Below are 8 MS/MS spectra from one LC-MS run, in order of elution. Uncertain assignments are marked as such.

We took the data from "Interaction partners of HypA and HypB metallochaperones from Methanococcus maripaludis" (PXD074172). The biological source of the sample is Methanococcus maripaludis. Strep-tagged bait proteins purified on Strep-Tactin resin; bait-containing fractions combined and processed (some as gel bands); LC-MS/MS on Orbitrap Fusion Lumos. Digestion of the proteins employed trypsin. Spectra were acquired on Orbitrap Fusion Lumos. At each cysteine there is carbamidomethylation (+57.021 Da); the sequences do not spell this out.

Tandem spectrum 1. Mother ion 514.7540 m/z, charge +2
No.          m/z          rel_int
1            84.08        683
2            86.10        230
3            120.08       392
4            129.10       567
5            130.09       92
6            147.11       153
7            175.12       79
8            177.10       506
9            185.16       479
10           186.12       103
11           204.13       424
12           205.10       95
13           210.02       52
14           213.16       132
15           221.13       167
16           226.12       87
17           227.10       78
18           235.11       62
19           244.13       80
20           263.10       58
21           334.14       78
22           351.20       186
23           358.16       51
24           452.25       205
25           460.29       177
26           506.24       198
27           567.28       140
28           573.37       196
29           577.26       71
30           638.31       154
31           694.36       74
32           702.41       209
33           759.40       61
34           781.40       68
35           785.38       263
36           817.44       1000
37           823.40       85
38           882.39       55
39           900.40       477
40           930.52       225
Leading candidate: KDFADTFGK
Estimated probability: 99%
Modified residues: none; Elemental formula: C47H69N11O15; Theoretical neutral mass: 1027.4975 Da; Intensity explained: 53%; Residues the ladder does not order: none
Labelled peaks: imm K-NH3 at 84.08, imm F at 120.08, y1-H2O at 129.10, y1-NH3 at 130.09, y1 at 147.11, y2-H2O at 186.12, y2 at 204.13, b2-H2O at 226.12, b2-NH3 at 227.10, b2 at 244.13, DFA internal at 334.14, y3 at 351.20, y4 at 452.25, precursor-NH3^2+ at 506.24, y5 at 567.28, b5 at 577.26, y6 at 638.31, y7 at 785.38, b8 at 882.39, y8 at 900.40

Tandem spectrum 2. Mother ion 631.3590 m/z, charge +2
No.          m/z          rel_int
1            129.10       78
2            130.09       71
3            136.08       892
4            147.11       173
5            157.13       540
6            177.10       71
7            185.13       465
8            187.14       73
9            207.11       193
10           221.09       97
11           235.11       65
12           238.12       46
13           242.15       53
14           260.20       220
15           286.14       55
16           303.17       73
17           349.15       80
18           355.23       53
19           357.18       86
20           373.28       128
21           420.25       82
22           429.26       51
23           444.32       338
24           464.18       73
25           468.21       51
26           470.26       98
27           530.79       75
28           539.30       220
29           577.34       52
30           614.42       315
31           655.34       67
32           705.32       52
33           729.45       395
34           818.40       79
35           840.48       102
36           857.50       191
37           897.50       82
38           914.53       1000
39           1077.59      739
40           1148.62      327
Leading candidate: IAYGQDGIALIK
Estimated probability: 99%
Modified residues: none; Elemental formula: C58H96N14O17; Theoretical neutral mass: 1260.7078 Da; Intensity explained: 93%; Residues the ladder does not order: none
Labelled peaks: y1-H2O at 129.10, y1-NH3 at 130.09, imm Y at 136.08, y1 at 147.11, a2 at 157.13, b2 at 185.13, AY-CO internal at 207.11, YG internal at 221.09, AY internal at 235.11, GIA internal at 242.15, y2 at 260.20, DGI internal at 286.14, YGQ internal at 349.15, GIAL internal at 355.23, DGIA internal at 357.18, y3 at 373.28, y8-H2O^2+ at 420.25, y8^2+ at 429.26, y4 at 444.32, YGQD internal at 464.18, y10-NH3^2+ at 530.79, y10^2+ at 539.30, y6 at 614.42, b7 at 705.32, y7 at 729.45, b8 at 818.40, y8-NH3 at 840.48, y8 at 857.50, y9-NH3 at 897.50, y9 at 914.53, y10 at 1077.59, y11 at 1148.62

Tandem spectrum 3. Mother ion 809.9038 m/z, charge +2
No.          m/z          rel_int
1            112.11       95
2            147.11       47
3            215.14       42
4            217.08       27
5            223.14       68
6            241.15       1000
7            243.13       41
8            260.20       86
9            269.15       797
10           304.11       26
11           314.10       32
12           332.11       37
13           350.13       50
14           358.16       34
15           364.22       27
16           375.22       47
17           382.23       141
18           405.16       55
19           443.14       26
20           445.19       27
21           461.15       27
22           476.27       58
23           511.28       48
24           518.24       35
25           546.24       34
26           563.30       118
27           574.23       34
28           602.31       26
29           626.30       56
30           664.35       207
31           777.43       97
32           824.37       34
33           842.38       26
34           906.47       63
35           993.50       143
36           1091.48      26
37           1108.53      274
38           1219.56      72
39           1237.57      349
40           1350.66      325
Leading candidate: (+26)-ELLEDSEITSTDIK
Estimated probability: 90%
Modified residues: an acetaldehyde adduct on the N-terminus; Theoretical neutral mass: 1617.7985 Da; Intensity explained: 92%; Residues the ladder does not order: E1-L2
Labelled peaks: y1 at 147.11, IT internal at 215.14, SE internal at 217.08, a2 at 241.15, LE internal at 243.13, y2 at 260.20, b2 at 269.15, STD internal at 304.11, EDS-H2O internal at 314.10, EDS internal at 332.11, LED internal at 358.16, b3-H2O at 364.22, y3 at 375.22, b3 at 382.23, TSTD internal at 405.16, LEDS internal at 445.19, EDSE internal at 461.15, y4 at 476.27, b4 at 511.28, y5 at 563.30, b5 at 626.30, y6 at 664.35, y7 at 777.43, b7-H2O at 824.37, b7 at 842.38, y8 at 906.47, y9 at 993.50, y10 at 1108.53, y11-H2O at 1219.56, y11 at 1237.57, y12 at 1350.66

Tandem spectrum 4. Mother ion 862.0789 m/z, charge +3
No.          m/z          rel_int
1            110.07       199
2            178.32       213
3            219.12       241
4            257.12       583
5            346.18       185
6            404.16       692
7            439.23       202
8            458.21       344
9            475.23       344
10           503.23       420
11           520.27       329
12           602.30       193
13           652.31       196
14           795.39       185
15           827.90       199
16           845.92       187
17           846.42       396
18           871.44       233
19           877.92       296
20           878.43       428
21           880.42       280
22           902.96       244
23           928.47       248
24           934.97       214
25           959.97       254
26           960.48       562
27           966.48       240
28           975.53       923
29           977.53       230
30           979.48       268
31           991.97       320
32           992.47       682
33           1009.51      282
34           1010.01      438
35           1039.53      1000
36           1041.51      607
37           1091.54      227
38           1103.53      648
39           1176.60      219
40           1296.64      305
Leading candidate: AGQM(ox)VVDITGGEGIHPPNLM(diox)VGGMR
Estimated probability: 25%
Competing matches: AGQM(ox)VVDITGGEGIHPPNLMVGGM(diox)R (15%)
The doubt is over which residue is modified.
Labelled peaks (best match): imm H at 110.07, b3 at 257.12, M(ox)VV internal at 346.18, b4 at 404.16, b5-CH4SO at 439.23, a5 at 475.23, b5 at 503.23, b6 at 602.30, y7 at 795.39, y17^2+ at 877.92, y17^2+ iso1 at 878.43, y19^2+ at 991.97, y19^2+ iso1 at 992.47, y20^2+ at 1041.51, y10 at 1103.53

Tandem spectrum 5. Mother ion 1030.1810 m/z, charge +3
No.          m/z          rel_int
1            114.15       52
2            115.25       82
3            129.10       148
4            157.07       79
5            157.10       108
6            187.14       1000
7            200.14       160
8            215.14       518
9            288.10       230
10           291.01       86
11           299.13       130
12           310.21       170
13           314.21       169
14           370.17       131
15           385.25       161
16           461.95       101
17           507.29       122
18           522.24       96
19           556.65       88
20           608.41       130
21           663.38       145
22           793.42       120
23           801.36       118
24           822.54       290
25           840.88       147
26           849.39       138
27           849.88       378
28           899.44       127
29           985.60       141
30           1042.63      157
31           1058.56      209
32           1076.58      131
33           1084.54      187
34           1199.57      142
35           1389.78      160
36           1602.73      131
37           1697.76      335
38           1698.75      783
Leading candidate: TIVAKPIVYGM(ox)TVPSNAEDYEEGVNFVK as its M+2 isotope
Estimated probability: 55%
Competing matches: TIVAKPIVYGM(ox)TVPSN(deam)AEDYEEGVNFVK as its M+1 isotope (30%)
The extra dalton could be deamidation or an isotope peak.
Source protein: Uncharacterized solute-binding protein MMP1652 (MMP1652, P61618); Species: Methanococcus maripaludis
Labelled peaks (best match): y1-H2O at 129.10, GV internal at 157.10, a2 at 187.14, AK internal at 200.14, b2 at 215.14, PSN internal at 299.13, PIV internal at 310.21, b3 at 314.21, PSNA internal at 370.17, b4 at 385.25, y4 at 507.29, y6 at 663.38, b8 at 822.54, y15-NH3^2+ at 840.88, y15^2+ at 849.39, b9 at 985.60, b10 at 1042.63, y9 at 1084.54, y10 at 1199.57, b13 at 1389.78, y15 at 1697.76

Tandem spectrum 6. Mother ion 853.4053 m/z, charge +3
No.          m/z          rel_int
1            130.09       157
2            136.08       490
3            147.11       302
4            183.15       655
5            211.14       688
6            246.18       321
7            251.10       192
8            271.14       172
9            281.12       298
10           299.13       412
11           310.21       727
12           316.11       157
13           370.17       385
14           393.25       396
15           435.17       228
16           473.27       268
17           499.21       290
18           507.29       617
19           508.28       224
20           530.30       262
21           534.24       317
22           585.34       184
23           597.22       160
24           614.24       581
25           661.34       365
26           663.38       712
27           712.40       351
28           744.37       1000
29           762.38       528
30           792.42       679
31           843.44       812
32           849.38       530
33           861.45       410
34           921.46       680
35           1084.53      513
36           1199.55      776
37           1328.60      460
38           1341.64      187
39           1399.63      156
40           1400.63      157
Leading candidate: PIVYGMTVPSNAEDYEEGVNFVK
Estimated probability: 99%
Modified residues: none; Elemental formula: C115H172N26O38S; Theoretical neutral mass: 2557.2047 Da; Intensity explained: 90%; Source protein: Uncharacterized solute-binding protein MMP1652 (MMP1652, P61618); Species: Methanococcus maripaludis; Residues the ladder does not order: P1-I2, P9-N11, G18-V19
Labelled peaks: y1-NH3 at 130.09, imm Y at 136.08, y1 at 147.11, a2 at 183.15, b2 at 211.14, y2 at 246.18, GVN internal at 271.14, PSN-H2O internal at 281.12, PSN internal at 299.13, b3 at 310.21, AED internal at 316.11, PSNA internal at 370.17, y3 at 393.25, b4 at 473.27, PSNAE internal at 499.21, y4 at 507.29, b5 at 530.30, PSNAED internal at 614.24, b6 at 661.34, y6 at 663.38, b7-H2O at 744.37, b7 at 762.38, y7 at 792.42, b8-H2O at 843.44, y15^2+ at 849.38, b8 at 861.45, y8 at 921.46, y9 at 1084.53, y10 at 1199.55, y11 at 1328.60, b13-H2O at 1341.64, y12 at 1399.63, y12 iso1 at 1400.63

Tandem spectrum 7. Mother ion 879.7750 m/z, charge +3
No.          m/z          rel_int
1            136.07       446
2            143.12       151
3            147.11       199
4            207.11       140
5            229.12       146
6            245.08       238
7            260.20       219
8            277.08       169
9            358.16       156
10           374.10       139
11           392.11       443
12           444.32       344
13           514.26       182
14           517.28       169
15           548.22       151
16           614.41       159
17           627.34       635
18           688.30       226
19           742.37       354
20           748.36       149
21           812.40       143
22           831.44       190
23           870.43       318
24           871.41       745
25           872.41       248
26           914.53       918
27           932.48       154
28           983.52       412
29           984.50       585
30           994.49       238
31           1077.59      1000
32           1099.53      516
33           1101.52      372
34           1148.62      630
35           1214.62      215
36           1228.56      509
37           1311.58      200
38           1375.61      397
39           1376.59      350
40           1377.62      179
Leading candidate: RDELLN(deam)EIDEM(ox)IAYGQDGIALIK as its M+1 isotope
Estimated probability: 90%
Modified residues: deamidation on N6 and oxidation on M11; Elemental formula: C114H186N28O41S; Theoretical neutral mass: 2635.3051 Da; Intensity explained: 71%; Source protein: F420-non-reducing hydrogenase subunit alpha (vhuA, Q6LWL5); Species: Methanococcus maripaludis; Residues the ladder does not order: R1-L4, G15-D17, G18-I19, A20-L21
Labelled peaks: imm Y at 136.07, y1 at 147.11, LN(deam) internal at 229.12, DE internal at 245.08, y2 at 260.20, EM(ox) internal at 277.08, DEL internal at 358.16, DEM(ox)-H2O internal at 374.10, DEM(ox) internal at 392.11, y4 at 444.32, b4 at 514.26, y6 at 614.41, b5 at 627.34, b11^2+ at 688.30, b6 at 742.37, b7 at 871.41, y9 at 914.53, b8 at 984.50, y10 at 1077.59, b9 at 1099.53, y11 at 1148.62, b10 at 1228.56, b11 at 1375.61

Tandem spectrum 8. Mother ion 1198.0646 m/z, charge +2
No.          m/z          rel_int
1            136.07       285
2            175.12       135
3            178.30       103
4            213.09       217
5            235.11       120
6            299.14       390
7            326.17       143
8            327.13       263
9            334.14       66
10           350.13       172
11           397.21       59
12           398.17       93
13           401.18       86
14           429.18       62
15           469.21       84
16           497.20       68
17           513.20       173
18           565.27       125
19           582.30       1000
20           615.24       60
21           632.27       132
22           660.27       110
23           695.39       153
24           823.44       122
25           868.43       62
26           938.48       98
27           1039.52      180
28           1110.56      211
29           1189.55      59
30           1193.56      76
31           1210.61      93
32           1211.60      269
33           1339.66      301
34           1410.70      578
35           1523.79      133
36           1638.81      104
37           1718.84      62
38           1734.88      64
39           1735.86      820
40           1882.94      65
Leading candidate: YYADFPDIAQTATN(deam)QIPFYR
Estimated probability: 95%
Modified residues: deamidation on N14; Elemental formula: C112H155N25O34; Theoretical neutral mass: 2394.1168 Da; Intensity explained: 92%; Residues the ladder does not order: P17-Y19
Labelled peaks: imm Y at 136.07, y1 at 175.12, PD internal at 213.09, YA internal at 235.11, a2 at 299.14, PDI internal at 326.17, b2 at 327.13, ADF internal at 334.14, YAD internal at 350.13, PDIA internal at 397.21, b3 at 398.17, YADF internal at 497.20, b4 at 513.20, y4-NH3 at 565.27, y4 at 582.30, a5 at 632.27, b5 at 660.27, y5 at 695.39, y6 at 823.44, y15^2+ at 868.43, y7 at 938.48, y8 at 1039.52, y9 at 1110.56, precursor-NH3^2+ at 1189.55, y10 at 1211.60, y11 at 1339.66, y12 at 1410.70, y13 at 1523.79, y14 at 1638.81, y15-NH3 at 1718.84, y15 at 1735.86, y16 at 1882.94